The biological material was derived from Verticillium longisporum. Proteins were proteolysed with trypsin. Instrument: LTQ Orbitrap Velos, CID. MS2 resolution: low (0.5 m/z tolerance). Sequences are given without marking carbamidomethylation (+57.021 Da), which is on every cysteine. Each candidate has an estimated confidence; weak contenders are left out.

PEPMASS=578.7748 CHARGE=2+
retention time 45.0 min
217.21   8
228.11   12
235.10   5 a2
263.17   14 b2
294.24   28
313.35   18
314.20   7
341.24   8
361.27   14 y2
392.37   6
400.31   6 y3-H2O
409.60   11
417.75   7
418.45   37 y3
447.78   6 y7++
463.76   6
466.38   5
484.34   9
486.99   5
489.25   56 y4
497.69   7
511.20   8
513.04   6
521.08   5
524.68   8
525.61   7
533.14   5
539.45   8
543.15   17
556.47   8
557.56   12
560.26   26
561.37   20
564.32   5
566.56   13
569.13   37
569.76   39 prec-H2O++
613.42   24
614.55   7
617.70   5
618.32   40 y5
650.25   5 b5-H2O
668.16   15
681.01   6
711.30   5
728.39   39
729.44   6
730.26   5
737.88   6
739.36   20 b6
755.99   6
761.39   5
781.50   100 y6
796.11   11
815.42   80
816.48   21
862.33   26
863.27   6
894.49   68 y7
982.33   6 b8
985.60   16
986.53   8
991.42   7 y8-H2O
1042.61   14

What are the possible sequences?
FDIYEAGWR, firm

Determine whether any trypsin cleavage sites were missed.
None were missed.

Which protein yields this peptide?
Uncharacterized protein (BN1723_015400, A0A0G4MXP8), residues 784 to 792 (other genes whose proteins hold it: 4).

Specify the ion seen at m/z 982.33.
What appears at m/z 982.33 is b8, namely the first 8 residues (FDIYEAGW), charge 1+.